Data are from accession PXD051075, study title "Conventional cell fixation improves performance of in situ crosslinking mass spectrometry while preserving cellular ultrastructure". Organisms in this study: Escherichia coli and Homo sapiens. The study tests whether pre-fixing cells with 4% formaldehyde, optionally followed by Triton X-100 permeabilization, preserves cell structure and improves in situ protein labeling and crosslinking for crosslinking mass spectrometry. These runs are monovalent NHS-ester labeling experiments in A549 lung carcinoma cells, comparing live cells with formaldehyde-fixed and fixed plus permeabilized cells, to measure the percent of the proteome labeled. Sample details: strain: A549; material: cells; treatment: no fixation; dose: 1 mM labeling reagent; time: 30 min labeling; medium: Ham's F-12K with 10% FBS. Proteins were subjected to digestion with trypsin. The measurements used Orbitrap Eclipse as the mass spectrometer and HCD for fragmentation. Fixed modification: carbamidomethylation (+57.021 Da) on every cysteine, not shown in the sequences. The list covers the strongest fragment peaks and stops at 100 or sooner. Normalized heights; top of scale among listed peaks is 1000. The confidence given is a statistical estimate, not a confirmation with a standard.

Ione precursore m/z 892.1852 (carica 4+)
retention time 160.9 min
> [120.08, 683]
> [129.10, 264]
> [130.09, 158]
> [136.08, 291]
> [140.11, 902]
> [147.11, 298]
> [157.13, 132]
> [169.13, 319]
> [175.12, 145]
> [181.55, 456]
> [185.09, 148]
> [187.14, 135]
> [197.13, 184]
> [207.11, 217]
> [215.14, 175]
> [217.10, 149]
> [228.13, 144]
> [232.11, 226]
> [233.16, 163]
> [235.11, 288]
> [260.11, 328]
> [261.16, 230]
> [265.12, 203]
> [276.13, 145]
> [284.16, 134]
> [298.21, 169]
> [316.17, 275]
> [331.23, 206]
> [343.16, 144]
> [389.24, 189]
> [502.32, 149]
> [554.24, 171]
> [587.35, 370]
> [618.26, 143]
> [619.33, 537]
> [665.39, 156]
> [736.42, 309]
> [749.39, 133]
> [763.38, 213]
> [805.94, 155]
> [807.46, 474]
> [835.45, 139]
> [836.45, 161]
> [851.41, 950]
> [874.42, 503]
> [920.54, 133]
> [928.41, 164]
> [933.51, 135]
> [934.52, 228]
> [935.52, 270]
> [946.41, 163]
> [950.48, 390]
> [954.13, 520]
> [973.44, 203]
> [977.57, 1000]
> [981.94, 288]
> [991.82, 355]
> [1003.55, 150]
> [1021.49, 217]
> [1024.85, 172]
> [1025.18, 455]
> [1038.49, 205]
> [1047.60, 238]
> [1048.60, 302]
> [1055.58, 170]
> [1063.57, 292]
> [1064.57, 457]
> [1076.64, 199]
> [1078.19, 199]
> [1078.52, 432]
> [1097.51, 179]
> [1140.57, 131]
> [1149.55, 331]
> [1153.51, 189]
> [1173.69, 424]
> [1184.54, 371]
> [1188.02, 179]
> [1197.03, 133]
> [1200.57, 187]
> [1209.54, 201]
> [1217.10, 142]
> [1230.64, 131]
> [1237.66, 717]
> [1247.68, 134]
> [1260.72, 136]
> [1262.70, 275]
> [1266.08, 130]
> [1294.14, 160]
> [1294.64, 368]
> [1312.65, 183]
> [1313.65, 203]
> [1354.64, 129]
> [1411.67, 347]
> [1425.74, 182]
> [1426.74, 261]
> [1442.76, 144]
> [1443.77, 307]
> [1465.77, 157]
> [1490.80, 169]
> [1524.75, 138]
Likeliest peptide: ESGYMHIQCTKPDTVGSALN[+0.9840]DSPVGLAAYILEK (0.95)
Modifications: deamidation on N20; Formula: C155H245N39O53S2; Monoisotopic mass: 3564.7116 Da; Precursor mass error: +0.0 ppm; Intensity explained: 23%; Backbone bonds with an ion: 15 of 32; Protein match: Epoxide hydrolase 1 (EPHX1, P07099); Taxon: Homo sapiens; Precursor neutral mass: 3564.712 Da; Order taken from the database: E1-Q8, T10-A18, N20-D21, L31-E32
Assignments: [(129.10, "y1-H2O"), (130.09, "y1-NH3"), (136.08, "immonium Y"), (147.11, "y1"), (284.16, "internal-SPV"), (389.24, "y3"), (502.32, "y4"), (587.35, "y11++"), (665.39, "y5"), (736.42, "y6"), (807.46, "y7"), (920.54, "y8"), (928.41, "b8-H2O"), (946.41, "b8"), (977.57, "y9"), (981.94, "b18++"), (1038.49, "b19++"), (1076.64, "y10"), (1153.51, "b21++"), (1173.69, "y11"), (1188.02, "b22-H2O++"), (1197.03, "b22++"), (1230.64, "y24++"), (1260.72, "y12")]